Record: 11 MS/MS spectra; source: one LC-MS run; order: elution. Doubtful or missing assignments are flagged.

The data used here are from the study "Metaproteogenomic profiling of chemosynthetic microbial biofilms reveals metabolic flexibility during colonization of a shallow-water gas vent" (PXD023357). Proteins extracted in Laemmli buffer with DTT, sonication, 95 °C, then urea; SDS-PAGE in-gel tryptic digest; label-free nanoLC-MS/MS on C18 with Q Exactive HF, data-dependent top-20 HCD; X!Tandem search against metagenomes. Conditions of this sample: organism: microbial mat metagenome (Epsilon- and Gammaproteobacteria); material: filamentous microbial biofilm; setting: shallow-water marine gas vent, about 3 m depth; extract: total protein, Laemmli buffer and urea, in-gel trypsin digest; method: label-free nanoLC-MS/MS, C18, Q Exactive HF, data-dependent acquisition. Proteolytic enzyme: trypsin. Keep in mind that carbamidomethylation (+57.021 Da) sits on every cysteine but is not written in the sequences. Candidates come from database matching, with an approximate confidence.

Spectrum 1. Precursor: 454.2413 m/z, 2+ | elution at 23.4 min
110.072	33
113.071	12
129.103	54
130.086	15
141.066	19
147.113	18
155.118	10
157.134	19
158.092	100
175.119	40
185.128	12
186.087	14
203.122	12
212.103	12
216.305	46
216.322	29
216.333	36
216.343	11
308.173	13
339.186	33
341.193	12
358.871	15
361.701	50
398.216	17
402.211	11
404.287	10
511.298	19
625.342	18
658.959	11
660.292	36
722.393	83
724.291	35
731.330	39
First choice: NAPNIGHGK, 98%
PTMs: none | Precursor neutral mass: 906.468 Da
Fragment ions:
158.092 → a2
722.393 → y7
129.103 → y1-H2O
361.701 → y7++
110.072 → H immonium
511.298 → y5
147.113 → y1
625.342 → y6
398.216 → y4
130.086 → y1-NH3
186.087 → b2
308.173 → IGH internal
341.193 → y3
212.103 → PN internal

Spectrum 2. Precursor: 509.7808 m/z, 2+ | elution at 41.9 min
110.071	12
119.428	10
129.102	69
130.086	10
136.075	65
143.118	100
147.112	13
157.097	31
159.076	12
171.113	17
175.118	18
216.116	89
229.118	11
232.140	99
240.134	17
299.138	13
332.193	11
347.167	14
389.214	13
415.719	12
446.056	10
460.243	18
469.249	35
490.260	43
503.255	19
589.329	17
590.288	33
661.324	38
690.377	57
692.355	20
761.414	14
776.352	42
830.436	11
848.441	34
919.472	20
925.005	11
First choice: GLSATVTGGQK, 99%
PTMs: none | Precursor neutral mass: 1017.547 Da
Fragment ions:
143.118 → a2
129.102 → y1-H2O
690.377 → y7
490.260 → y5
848.441 → y9
171.113 → b2
589.329 → y6
240.134 → b3-H2O
761.414 → y8
389.214 → y4
147.112 → y1
415.719 → y9-H2O++
332.193 → y3
830.436 → y9-H2O
130.086 → y1-NH3

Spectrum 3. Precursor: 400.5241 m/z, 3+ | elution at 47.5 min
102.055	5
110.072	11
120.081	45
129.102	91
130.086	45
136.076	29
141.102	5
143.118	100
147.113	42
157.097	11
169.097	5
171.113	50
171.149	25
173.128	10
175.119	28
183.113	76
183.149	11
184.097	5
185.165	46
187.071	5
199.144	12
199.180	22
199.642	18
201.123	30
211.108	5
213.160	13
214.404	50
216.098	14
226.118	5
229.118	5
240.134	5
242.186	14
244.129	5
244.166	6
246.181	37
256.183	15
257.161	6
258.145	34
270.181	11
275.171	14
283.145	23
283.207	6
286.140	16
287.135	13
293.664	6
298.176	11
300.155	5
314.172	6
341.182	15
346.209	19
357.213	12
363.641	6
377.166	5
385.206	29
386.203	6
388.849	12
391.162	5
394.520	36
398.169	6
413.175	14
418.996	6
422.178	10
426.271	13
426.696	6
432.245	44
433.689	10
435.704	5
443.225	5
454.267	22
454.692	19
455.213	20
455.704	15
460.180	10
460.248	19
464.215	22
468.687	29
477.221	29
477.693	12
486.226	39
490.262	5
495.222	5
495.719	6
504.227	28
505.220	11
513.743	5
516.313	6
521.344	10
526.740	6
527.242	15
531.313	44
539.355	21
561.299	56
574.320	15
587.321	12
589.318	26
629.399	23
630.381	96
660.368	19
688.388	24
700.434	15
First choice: unassigned
Precursor neutral mass: 1198.550 Da

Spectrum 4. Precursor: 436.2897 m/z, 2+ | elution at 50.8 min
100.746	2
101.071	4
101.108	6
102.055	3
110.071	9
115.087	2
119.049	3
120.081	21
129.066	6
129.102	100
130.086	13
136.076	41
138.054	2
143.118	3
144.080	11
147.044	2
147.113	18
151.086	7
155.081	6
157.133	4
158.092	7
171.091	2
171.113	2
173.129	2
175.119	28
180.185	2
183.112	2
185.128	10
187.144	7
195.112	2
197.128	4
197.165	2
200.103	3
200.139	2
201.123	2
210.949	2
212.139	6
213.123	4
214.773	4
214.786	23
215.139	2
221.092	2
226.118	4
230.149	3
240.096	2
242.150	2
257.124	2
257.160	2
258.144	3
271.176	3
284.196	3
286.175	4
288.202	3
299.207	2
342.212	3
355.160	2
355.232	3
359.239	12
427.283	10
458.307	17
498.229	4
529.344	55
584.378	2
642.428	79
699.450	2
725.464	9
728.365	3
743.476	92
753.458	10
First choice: KTIAVALR, 99%
PTMs: none | Precursor neutral mass: 870.565 Da
Fragment ions:
743.476 → y7
642.428 → y6
529.344 → y5
175.119 → y1
458.307 → y4
359.239 → y3
427.283 → precursor-H2O++
185.128 → IA internal
725.464 → y7-H2O
187.144 → TI-CO internal
158.092 → y1-NH3
212.139 → b2-H2O
101.108 → a1
213.123 → b2-NH3
286.175 → TIA internal
157.133 → IA-CO internal
197.128 → TI-H2O internal
355.232 → IAVA internal
271.176 → y2-NH3
342.212 → y3-NH3
143.118 → AV-CO internal
284.196 → IAV internal
230.149 → b2
288.202 → y2
584.378 → b6
171.113 → AV internal
242.150 → AVA internal
215.139 → TI internal

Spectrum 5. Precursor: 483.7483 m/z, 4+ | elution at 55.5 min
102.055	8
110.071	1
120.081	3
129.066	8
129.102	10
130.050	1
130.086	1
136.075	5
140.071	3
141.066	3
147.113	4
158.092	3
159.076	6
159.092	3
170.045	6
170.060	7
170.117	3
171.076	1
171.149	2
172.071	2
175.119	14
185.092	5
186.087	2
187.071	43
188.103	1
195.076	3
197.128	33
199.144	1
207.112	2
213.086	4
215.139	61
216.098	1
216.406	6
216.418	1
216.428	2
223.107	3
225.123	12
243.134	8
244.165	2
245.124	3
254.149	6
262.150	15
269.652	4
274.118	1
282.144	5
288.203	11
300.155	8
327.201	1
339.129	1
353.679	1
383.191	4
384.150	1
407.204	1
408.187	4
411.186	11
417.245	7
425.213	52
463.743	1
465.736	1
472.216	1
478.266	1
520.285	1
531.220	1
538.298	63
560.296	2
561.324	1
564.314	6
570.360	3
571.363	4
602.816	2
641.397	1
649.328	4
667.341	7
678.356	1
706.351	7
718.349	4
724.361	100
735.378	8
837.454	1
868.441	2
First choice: unknown
Precursor neutral mass: 1930.964 Da

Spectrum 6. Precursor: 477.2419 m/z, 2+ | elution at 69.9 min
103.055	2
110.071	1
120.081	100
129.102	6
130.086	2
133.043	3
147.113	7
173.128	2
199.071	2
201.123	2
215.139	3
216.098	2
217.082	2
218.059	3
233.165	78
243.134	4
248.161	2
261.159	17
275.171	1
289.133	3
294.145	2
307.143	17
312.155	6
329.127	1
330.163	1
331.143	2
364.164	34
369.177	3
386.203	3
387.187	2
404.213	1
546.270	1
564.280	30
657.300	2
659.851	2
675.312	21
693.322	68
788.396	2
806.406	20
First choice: FLESLGCK, 95%
PTMs: only the fixed ones | Precursor neutral mass: 952.469 Da
Fragment ions:
120.081 → F immonium
233.165 → a2
693.322 → y6
364.164 → y3
564.280 → y5
675.312 → y6-H2O
806.406 → y7
307.143 → y2
261.159 → b2
147.113 → y1
129.102 → y1-H2O
312.155 → LES-H2O internal
243.134 → LE internal
218.059 → GC internal
133.043 → C(cam) immonium
215.139 → LE-CO internal
289.133 → y2-H2O
173.128 → SL-CO internal
201.123 → SL internal
130.086 → y1-NH3
331.143 → LGC internal
387.187 → ESLG internal
788.396 → y7-H2O
199.071 → ES-H2O internal
217.082 → ES internal
546.270 → y5-H2O
330.163 → LES internal

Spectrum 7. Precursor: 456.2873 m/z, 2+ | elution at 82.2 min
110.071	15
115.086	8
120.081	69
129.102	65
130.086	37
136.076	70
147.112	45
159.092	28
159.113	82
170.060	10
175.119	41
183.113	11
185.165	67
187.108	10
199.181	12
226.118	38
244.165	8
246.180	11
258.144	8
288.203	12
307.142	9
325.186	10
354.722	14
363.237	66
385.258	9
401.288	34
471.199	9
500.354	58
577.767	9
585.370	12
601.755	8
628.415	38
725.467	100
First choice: SVPQVIIR, 95%
PTMs: none | Precursor neutral mass: 910.560 Da
Fragment ions:
725.467 → y6
159.113 → a2
363.237 → y6++
500.354 → y4
175.119 → y1
226.118 → PQ internal
628.415 → y5
401.288 → y3
354.722 → y6-NH3++
288.203 → y2
187.108 → b2
325.186 → VPQ internal

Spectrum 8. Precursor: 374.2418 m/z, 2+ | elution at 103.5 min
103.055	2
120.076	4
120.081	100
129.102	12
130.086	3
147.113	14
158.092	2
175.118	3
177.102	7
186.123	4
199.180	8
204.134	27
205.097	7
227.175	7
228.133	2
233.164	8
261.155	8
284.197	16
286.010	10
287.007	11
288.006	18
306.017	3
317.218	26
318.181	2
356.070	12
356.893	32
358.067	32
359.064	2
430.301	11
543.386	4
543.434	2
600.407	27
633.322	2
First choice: FGLLIGK, 25%; or FGILLGK, 25%; or FGLILGK, 25%; or FGIILGK, 25%
These differ only by I and L, which have the same mass.
Precursor neutral mass: 746.469 Da
Fragment ions for the first candidate:
120.081 → F immonium
600.407 → y6
204.134 → y2
317.218 → y3
284.197 → GLL internal
147.113 → y1
129.102 → y1-H2O
430.301 → y4
199.180 → LL-CO internal
205.097 → b2
227.175 → LL internal
177.102 → a2
186.123 → y2-H2O
543.386 → y5
130.086 → y1-NH3
318.181 → b3

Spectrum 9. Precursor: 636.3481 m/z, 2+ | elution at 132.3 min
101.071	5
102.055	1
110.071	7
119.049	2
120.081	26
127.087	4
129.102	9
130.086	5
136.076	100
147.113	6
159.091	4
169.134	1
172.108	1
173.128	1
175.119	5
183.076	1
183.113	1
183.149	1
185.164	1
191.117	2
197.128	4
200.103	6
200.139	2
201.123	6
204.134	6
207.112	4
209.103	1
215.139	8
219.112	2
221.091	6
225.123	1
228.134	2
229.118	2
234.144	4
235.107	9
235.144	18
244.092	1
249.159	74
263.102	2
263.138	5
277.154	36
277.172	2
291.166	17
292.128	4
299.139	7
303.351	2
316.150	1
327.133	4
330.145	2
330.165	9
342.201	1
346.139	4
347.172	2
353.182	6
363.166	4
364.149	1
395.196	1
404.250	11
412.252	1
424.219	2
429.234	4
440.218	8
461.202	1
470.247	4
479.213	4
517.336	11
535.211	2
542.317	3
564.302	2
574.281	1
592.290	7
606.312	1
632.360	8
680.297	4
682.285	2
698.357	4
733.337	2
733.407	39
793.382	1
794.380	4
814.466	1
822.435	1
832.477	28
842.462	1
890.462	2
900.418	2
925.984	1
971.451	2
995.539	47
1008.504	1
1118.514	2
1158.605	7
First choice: unassigned
Precursor neutral mass: 1270.682 Da

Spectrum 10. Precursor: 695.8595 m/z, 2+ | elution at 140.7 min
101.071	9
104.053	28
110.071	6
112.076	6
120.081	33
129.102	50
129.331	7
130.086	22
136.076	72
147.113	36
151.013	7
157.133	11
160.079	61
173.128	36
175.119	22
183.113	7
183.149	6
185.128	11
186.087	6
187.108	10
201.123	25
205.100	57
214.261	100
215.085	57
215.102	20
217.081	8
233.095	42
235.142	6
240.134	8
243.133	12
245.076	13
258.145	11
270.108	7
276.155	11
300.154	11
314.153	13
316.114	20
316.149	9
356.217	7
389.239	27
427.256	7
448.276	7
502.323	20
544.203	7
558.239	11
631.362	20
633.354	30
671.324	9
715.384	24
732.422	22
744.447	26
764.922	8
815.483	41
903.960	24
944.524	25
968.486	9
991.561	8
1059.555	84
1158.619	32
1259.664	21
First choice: MTVDEAIELIEK, 99%
PTMs: none | Precursor neutral mass: 1389.704 Da
Fragment ions:
1059.555 → y9
215.085 → b2-H2O
205.100 → a2
129.102 → y1-H2O
233.095 → b2
815.483 → y7
173.128 → TV-CO internal
147.113 → y1
1158.619 → y10
104.053 → M immonium
389.239 → y3
744.447 → y6
944.524 → y8
201.123 → TV internal
130.086 → y1-NH3
1259.664 → y11
316.114 → DEA internal
502.323 → y4
631.362 → y5
215.102 → VD internal
314.153 → b3-H2O
245.076 → DE internal
243.133 → IE internal
185.128 → AI internal
157.133 → AI-CO internal
258.145 → y2-H2O
276.155 → y2
187.108 → VD-CO internal
316.149 → TVD internal
217.081 → DE-CO internal
356.217 → IEL internal
183.113 → TV-H2O internal
427.256 → AIEL internal

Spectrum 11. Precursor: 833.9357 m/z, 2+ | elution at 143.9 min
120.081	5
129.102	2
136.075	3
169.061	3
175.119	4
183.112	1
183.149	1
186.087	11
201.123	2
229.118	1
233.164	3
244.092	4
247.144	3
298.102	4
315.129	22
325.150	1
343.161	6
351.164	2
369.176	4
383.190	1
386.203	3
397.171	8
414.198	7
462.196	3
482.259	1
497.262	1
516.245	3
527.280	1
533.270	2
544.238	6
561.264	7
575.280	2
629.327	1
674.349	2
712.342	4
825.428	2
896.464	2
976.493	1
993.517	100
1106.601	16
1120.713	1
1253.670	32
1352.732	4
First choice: ANEVFIPAICYLTR, 99%
PTMs: only the fixed ones | Precursor neutral mass: 1665.857 Da
Fragment ions:
993.517 → y8
1253.670 → y10
315.129 → b3
1106.601 → y9
186.087 → b2
397.171 → b4-NH3
414.198 → b4
561.264 → b5
343.161 → NEV internal
544.238 → b5-NH3
120.081 → F immonium
1352.732 → y11
298.102 → b3-NH3
175.119 → y1
244.092 → NE internal
712.342 → y5
169.061 → b2-NH3
136.075 → Y immonium
247.144 → VF internal
386.203 → a4
674.349 → b6
825.428 → y6
533.270 → a5
896.464 → y7
201.123 → EV-CO internal
497.262 → y8++
229.118 → EV internal
976.493 → y8-NH3
325.150 → NEV-H2O internal